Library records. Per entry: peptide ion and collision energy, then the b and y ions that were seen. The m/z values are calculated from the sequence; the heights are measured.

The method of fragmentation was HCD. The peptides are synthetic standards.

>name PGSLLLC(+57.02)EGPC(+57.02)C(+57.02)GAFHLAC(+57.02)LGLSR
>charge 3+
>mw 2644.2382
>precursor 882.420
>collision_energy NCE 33
m/z (Th)|INTENSITY|Ion
776.4083|100|y7+
355.1976|89|b4+
242.1135|87|b3+
175.1190|83|y1+
155.0815|53|b2+
1026.5513|49|y9+
889.4924|43|y8+
468.2816|33|b5+
262.1510|26|y2+
//

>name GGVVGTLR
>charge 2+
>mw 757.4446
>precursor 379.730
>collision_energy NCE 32
m/z (Th)|INTENSITY|Ion
446.2722|100|y4+
545.3406|84|y5+
214.1186|46|b3+
175.1190|12|y1+
389.2507|7|y3+
288.2030|4|y2+
115.0502|4|b2+
313.1870|3|b4+
273.1739|3|y5++
644.4090|2|y6+
322.7081|1|y6++
370.2085|1|b5+
471.2562|1|b6+
584.3402|1|b7+
//

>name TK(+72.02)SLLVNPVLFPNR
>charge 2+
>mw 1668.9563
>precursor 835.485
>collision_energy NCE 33
m/z (Th)|INTENSITY|Ion
956.5312|100|y8+
1368.7998|83|y12+
842.4883|77|y7+
1055.5996|75|y9+
1168.6837|57|y10+
302.1711|43|b2+
389.2031|41|b3+
386.2146|39|y3+
533.2831|32|y4+
175.1190|27|y1+
1281.7678|24|y11+
646.3671|16|y5+
502.2871|11|b4+
615.3712|5|b5+
745.4355|5|y6+
714.4396|3|b6+
828.4825|2|b7+
//

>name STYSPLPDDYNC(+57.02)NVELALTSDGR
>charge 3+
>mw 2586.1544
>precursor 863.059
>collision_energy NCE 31
m/z (Th)|INTENSITY|Ion
719.3682|100|y7+
648.3311|88|y6+
232.1404|83|y2+
649.3192|65|b6+
535.2471|63|y5+
961.4949|51|y9+
434.1994|46|y4+
832.4523|42|y8+
439.1823|37|b4+
347.1674|35|y3+
175.1190|31|y1+
536.2351|28|b5+
352.1503|25|b3+
189.0870|25|b2+
969.9285|12|y17++
360.1878|12|y7++
324.6692|4|y6++
1060.5634|3|y10+
746.3719|3|b7+
1174.6062|2|y11+
//

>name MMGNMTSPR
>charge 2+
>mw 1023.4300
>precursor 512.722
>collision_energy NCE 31
m/z (Th)|INTENSITY|Ion
762.3563|100|y7+
175.1190|88|y1+
893.3968|35|y8+
460.2514|26|y4+
272.1717|18|y2+
263.0883|18|b2+
591.2919|16|y5+
359.2037|14|y3+
705.3348|12|y6+
434.1526|7|b4+
320.1097|5|b3+
565.1931|1|b5+
//

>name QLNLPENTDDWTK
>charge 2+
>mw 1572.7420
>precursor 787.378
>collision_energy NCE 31
m/z (Th)|INTENSITY|Ion
1105.4796|100|y9+
356.1928|54|b3+
242.1499|44|b2+
553.2435|19|y9++
1332.6067|19|y11+
879.3843|18|y7+
147.1128|14|y1+
434.2398|13|y3+
1008.4269|13|y8+
248.1605|12|y2+
549.2667|12|y4+
469.2769|8|b4+
1218.5637|8|y10+
664.2937|6|y5+
765.3414|6|y6+
809.4152|2|b7+
609.7855|1|y10++
910.4629|1|b8+
1445.6907|1|y12+
//

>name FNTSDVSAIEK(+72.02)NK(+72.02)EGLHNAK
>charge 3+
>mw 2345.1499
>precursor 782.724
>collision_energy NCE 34
m/z (Th)|INTENSITY|Ion
262.1186|100|b2+
1411.7175|80|y11+
1082.5588|73|y9+
639.3573|71|y6+
1282.6750|64|y10+
469.2518|63|y4+
768.3999|54|y7+
332.1928|43|y3+
968.5160|39|y8+
841.9390|31|y14++
1524.8016|29|y12+
147.1128|29|y1+
992.5027|25|y17++
218.1499|23|y2+
762.9045|19|y12++
1682.8708|17|y14+
363.1663|16|b3+
706.3624|16|y11++
798.4230|15|y13++
1595.8387|15|y13+
582.3358|13|y5+
641.8411|11|y10++
948.9867|9|y16++
891.4733|7|y15++
1043.0266|7|y18++
1781.9392|5|y15+
235.1295|3|y4++
//

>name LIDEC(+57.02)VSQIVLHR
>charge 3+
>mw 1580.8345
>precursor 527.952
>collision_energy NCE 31
m/z (Th)|INTENSITY|Ion
852.5050|100|y7+
524.3303|84|y4+
678.3405|70|y11++
425.2619|68|y3+
175.1190|60|y1+
227.1754|54|b2+
312.1779|49|y2+
637.4144|48|y5+
765.4730|29|y6+
556.3057|25|y9++
951.5734|23|y8+
426.7561|23|y7++
471.2449|17|b4+
734.8824|14|y12++
1111.6041|12|y9+
342.2024|8|b3+
620.8270|7|y10++
631.2756|6|b5+
476.2903|5|y8++
262.6688|3|y4++
319.2108|3|y5++
945.4346|3|b8+
156.5926|3|y2++
213.1346|2|y3++
730.3440|2|b6+
817.3760|1|b7+
1058.5187|1|b9+
//

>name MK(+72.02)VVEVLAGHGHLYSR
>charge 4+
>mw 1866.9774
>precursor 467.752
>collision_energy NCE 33
m/z (Th)|INTENSITY|Ion
499.2518|100|y9++
732.3787|86|y6+
431.2323|56|b3+
332.1638|55|b2+
435.2225|49|y7++
463.7332|44|y8++
555.7938|42|y10++
659.3433|32|b5+
538.2984|29|y4+
675.3573|29|y5+
530.3007|26|b4+
425.2143|26|y3+
175.1190|24|y1+
926.4591|15|y8+
758.4117|12|b6+
262.1510|11|y2+
333.1703|9|y9+++
997.4962|9|y9+
605.3280|8|y11++
366.6930|6|y6++
869.4377|6|y7+
338.1823|5|y5++
370.8650|4|y10+++
309.4912|4|y8+++
1110.5803|4|y10+
669.8493|3|y12++
719.3835|3|y13++
//